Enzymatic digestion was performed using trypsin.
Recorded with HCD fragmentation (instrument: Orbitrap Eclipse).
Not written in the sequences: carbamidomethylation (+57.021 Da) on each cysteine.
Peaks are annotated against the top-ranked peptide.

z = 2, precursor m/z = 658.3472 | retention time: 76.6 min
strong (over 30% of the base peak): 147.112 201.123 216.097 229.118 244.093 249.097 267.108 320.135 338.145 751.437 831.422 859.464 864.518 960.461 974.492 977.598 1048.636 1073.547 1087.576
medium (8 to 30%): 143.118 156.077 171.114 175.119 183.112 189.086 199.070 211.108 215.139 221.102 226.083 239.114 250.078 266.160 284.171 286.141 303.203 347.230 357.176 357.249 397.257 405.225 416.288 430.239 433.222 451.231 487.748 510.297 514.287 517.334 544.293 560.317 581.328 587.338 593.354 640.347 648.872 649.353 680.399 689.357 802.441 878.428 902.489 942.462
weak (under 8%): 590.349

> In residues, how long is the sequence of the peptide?
11 residues in total.

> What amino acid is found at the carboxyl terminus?
The residue is lysine (K).

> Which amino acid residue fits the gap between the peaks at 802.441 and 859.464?
Observed difference: 57.023. Matching residue: glycine (G). Residue mass: 57.021.

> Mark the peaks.
201.12: a2, 974.49: y8, 1087.58: y9, 229.12: b2, 859.46: y7, 147.11: y1, 284.17: y2, 689.36: y5, 211.11: b2-H2O, 544.29: y9²⁺, 560.32: y4, 286.14: int LDG, 487.75: y8²⁺, 802.44: y6, 266.16: y2-H2O, 397.26: y3, 430.24: y7²⁺

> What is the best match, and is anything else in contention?
EVLDGLEYLHK
P(correct): 0.99
Alternative assignments: nothing close
Likely co-fragmented peptide: EHALLAYTLGVK, charge 2, m/z 657.87; its peaks: 267.11: b2, 303.20: y3, 338.15: b3, 416.29: y4, 451.23: b4, 517.33: y5, 680.40: y6, 751.44: y7, 864.52: y8, 977.60: y9, 1048.64: y10